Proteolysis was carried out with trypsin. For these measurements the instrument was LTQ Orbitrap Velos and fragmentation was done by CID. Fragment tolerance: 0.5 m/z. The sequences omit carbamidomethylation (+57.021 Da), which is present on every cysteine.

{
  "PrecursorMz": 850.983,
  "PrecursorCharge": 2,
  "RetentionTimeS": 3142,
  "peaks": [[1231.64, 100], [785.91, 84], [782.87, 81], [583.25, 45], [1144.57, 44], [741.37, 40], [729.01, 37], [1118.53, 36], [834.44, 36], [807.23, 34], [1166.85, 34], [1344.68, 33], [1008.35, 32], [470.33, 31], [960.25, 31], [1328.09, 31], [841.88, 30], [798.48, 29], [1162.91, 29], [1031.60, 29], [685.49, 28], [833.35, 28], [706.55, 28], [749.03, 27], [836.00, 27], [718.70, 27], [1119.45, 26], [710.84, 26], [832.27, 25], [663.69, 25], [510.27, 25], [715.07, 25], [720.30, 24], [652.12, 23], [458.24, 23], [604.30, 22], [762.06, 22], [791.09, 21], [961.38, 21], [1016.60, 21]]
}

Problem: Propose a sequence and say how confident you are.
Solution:
1) KEVLLSAGAFQSPQLL (confidence 99%)

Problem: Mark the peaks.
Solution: y4 or b4 = 470.33, b5 = 583.25, y6 = 685.49, b14++ = 729.01, b7 = 741.37, b8 = 798.48, y7 = 832.27, p-H2O++ = 841.88, y9 = 960.25, y9 iso1 = 961.38, b10 = 1016.60, y10 = 1031.60, y11 = 1118.53, y11 iso1 = 1119.45, b11 = 1144.57, y12 = 1231.64, y13 = 1344.68

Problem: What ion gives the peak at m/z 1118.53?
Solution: The peak at m/z 1118.53 is y11: the last 11 residues (SAGAFQSPQLL), charge 1+.